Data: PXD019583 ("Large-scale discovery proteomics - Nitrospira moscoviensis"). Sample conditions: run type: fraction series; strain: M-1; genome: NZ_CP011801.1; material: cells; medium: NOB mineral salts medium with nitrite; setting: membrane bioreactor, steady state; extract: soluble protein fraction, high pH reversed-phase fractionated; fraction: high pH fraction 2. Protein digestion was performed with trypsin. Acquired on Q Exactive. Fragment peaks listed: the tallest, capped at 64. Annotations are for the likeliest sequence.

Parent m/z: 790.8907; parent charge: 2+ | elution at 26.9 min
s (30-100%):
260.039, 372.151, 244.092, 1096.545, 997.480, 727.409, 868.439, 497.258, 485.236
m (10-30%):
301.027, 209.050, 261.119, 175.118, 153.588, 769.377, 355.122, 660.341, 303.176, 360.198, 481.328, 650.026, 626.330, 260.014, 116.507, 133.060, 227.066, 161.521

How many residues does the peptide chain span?
Number of residues: 15.

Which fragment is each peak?
y1 +R 175.118, y3 +AG 303.176, y4 +G 360.198, y5 +H 497.258, y8 +NSA 769.377, y9 +V 868.439, y10 +E 997.480, y11 +V 1096.545, b2 +DQ 244.092, b3 +Q 372.151, b4 +L 485.236, y13-H2O(2+) 660.341, b2-NH3 227.066, b3-NH3 355.122

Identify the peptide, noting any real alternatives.
1. DQQLVEVNSAHGAGR (very high)

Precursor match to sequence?
m/z calculated: 790.8924. Resulting error: -2.2 ppm.